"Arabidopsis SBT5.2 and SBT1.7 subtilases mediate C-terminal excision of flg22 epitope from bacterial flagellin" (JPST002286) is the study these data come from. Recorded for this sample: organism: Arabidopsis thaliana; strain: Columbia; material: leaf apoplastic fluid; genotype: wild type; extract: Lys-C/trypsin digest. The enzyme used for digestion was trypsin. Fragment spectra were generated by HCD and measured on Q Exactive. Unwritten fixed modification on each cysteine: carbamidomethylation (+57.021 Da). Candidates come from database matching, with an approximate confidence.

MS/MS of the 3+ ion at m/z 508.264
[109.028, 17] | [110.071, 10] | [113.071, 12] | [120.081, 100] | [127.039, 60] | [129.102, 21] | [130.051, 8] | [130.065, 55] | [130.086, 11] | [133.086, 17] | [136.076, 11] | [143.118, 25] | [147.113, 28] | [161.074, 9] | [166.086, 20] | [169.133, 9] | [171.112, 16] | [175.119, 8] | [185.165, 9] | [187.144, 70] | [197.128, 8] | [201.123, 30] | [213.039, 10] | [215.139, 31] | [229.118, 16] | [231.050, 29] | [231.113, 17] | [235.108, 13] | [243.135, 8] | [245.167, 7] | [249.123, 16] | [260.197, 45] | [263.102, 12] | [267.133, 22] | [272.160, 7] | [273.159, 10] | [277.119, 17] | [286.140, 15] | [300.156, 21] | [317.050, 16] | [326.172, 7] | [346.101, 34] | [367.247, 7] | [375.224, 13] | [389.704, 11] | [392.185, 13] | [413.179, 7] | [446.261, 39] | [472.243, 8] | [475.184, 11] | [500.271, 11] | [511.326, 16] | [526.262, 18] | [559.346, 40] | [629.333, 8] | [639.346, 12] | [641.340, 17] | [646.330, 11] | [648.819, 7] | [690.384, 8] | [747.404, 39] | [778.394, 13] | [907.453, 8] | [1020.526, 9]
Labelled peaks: y1 +K = 147.113 | y2 +I = 260.197 | y3 +D = 375.224 | y4 +A = 446.261 | y5 +I = 559.346 | y6 +M = 690.384 | y7 +G = 747.404 | b2 +TI = 215.139 | b3 +G = 272.160 | b5 +LD = 500.271 | y1-H2O = 129.102 | y1-NH3 = 130.086 | b2-H2O = 197.128 | b6-H2O = 629.333 | a2 = 187.144 | internal GLD = 286.140 | internal IAD = 300.156 | immonium F = 120.081
Assignment: TIGLDFEGMIADIK
Estimated confidence: confident, 99%
PTMs: none; Matched intensity: 42%; Cleavages seen: 10 of 13